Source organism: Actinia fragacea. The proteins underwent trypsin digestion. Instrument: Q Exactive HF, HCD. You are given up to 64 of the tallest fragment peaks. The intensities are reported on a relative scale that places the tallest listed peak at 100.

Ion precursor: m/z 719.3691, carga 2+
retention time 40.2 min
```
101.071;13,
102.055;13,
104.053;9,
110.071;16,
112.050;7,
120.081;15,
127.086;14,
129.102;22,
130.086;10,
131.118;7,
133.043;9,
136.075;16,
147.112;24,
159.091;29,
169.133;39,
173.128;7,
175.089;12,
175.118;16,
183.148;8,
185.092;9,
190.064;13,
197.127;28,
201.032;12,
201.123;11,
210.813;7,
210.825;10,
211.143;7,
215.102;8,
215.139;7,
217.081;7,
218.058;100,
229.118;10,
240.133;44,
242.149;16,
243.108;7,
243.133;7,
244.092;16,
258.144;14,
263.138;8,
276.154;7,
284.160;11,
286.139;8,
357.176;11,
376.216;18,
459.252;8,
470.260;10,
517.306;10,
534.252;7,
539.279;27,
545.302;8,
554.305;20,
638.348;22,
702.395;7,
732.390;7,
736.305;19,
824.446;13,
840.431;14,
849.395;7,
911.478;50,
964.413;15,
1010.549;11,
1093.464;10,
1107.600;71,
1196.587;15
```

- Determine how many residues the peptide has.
  A total of 13 residues.

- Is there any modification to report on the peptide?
  Yes. Present: carbamidomethylation on C2.

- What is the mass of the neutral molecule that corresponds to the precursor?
  M = (m/z − 1.00728) × 2 = 1436.724 Da.

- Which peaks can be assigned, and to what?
  101.071: Q immonium | 129.102: y1-18 | 130.086: y1-17 | 133.043: C(cam) immonium | 136.075: Y immonium | 147.112: y1 | 169.133: int PV-28 | 183.148: int IP-28 | 190.064: a2 | 197.127: int PV | 211.143: int IP | 218.058: b2 | 258.144: y2-17 | 263.138: int VY | 284.160: int PVS | 376.216: y3 | 470.260: int PVSSV | 539.279: y4 | 545.302: y10-18(2+) | 554.305: y10(2+) | 638.348: y5 | 824.446: y7 | 911.478: y8 | 1010.549: y9 | 1107.600: y10

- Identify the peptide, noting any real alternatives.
  1. GC[Carbamidomethyl]IPVSSVVYTQK (almost certain)